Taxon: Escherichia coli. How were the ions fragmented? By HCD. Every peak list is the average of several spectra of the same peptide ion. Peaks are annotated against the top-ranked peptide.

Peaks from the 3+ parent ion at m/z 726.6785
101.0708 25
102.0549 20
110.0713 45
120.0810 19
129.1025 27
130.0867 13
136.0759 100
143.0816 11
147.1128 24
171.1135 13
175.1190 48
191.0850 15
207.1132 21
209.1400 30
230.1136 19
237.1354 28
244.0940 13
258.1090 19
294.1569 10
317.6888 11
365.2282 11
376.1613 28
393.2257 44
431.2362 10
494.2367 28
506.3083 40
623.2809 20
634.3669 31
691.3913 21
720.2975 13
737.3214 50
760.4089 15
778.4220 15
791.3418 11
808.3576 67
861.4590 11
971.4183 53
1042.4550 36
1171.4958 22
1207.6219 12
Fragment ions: {"y1 +R(diox)": 207.1132, "y3 +TW": 494.2367, "y4 +E": 623.2809, "y5 +N": 737.3214, "y6 +A": 808.3576, "y7 +Y": 971.4183, "y8 +A": 1042.4550, "y9 +E": 1171.4958, "b2 +HV": 237.1354, "b3 +G": 294.1569, "b4 +V": 393.2257, "b5 +L": 506.3083, "b6 +Q": 634.3669, "b6(2+)": 317.6888, "b7 +G": 691.3913, "b8 +S": 778.4220, "b12": 1207.6219, "y2-NH3": 376.1613, "y5-NH3": 720.2975, "y6-NH3": 791.3418, "b8-H2O": 760.4089, "b9-H2O": 861.4590, "b9-H2O(2+)": 431.2362, "a2": 209.1400, "a4": 365.2282, "int. TQ": 230.1136, "int. NE": 244.0940, "int. QE": 258.1090, "imm. Q": 101.0708, "imm. E": 102.0549, "imm. H": 110.0713, "imm. Y": 136.0759}
Proposed sequence: HVGVLQGSTQEAYANETWR(diox)
Assignment confidence: confident
Modifications: dioxidation on R19 | Explained intensity: 84% | Bond coverage: 15 of 18 | Protein: Lysine/arginine/ornithine-binding periplasmic protein (argT, P09551) | Position in protein: 135-153